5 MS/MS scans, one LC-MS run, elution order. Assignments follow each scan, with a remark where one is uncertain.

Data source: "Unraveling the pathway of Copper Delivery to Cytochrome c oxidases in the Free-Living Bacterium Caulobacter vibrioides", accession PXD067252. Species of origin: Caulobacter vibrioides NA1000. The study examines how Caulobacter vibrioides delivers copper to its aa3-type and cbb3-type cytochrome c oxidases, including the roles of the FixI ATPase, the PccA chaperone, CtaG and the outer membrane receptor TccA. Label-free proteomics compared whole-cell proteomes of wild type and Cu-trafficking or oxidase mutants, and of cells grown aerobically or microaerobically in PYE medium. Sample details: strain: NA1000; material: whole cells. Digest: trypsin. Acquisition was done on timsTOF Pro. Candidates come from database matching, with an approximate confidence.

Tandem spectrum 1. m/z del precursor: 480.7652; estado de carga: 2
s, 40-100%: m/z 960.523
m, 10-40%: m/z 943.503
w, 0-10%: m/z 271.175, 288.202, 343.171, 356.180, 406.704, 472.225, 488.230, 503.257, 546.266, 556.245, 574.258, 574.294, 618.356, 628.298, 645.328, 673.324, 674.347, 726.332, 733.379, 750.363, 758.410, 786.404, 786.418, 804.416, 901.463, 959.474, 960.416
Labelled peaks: 288.202 y2+; 618.356 y6+; 733.379 y7+; 804.416 y8+; 343.171 b3+; 574.258 b6+; 673.324 b7+; 786.404 b8+; 271.175 y2-NH3+; 556.245 b6-H2O+; 645.328 a7+; 758.410 a8+; 960.523 precursor+
Top hit: RADGSSVLR (prob. 0.90)
Chemical formula: C38H69N15O14
Precursor error: +1.0 ppm
Explained intensity: 73%

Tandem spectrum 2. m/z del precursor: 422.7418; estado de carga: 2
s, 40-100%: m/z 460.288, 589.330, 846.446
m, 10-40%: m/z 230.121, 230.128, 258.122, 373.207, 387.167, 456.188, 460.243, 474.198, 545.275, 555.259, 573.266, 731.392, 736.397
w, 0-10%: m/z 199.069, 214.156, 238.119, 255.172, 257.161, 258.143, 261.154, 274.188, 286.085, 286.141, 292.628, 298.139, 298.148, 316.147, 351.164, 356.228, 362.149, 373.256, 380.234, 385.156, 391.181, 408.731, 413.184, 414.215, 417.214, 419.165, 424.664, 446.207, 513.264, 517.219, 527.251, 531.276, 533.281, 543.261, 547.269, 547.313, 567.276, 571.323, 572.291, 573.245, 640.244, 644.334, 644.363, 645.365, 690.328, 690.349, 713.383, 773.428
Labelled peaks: 373.207 y3+; 460.243 y4+; 531.276 y5+; 644.363 y6+; 731.392 y7+; 258.143 y2-H2O+; 513.264 y5-H2O+; 713.383 y7-H2O+
Top hit: ISLASPEK (prob. 0.90)
Chemical formula: C37H65N9O13
Precursor error: -1.3 ppm
Explained intensity: 14%

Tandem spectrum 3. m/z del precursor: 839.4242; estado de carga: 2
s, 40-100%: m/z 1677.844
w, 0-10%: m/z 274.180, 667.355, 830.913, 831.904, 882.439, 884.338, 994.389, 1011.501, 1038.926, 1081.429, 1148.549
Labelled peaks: 1011.501 y8+; 667.355 b7+; 830.913 precursor-NH3++; 1677.844 precursor+
Top hit: GLARPGDWTSHPEVR (prob. 0.60)

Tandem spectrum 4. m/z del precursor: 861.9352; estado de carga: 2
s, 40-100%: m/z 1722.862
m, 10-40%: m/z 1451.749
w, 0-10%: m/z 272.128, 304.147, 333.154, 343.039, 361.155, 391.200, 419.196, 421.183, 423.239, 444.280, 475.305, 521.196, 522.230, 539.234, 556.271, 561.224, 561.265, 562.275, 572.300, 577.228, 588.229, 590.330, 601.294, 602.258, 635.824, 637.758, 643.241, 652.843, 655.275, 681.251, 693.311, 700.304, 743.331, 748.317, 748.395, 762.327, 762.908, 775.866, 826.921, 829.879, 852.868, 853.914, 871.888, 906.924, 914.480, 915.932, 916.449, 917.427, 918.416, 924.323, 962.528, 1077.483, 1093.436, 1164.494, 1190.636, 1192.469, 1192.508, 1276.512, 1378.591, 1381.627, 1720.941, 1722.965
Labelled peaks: 475.305 y4+; 590.330 y5+; 748.395 y7+; 962.528 y9+; 1190.636 y11+; 652.843 y12++; 1451.749 y13+; 272.128 b3+; 419.196 b4+; 743.331 b7-H2O+; 391.200 a4+; 1722.862 precursor+
Top hit: AEAFNDITLSADKATR (prob. 0.90)
Chemical formula: C73H119N21O27
Precursor error: -1.5 ppm
Explained intensity: 46%

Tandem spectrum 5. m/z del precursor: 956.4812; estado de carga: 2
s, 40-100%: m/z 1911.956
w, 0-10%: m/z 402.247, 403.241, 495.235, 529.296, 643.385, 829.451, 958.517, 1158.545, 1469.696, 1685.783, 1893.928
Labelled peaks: 402.247 y4+; 643.385 y7+; 829.451 y9+; 1469.696 y14+; 1685.783 y16+; 1911.956 precursor+
Top hit: LLSENPEHYADAAVAGVR (prob. 0.90)
Chemical formula: C83H130N24O28
Precursor error: -0.4 ppm
Explained intensity: 92%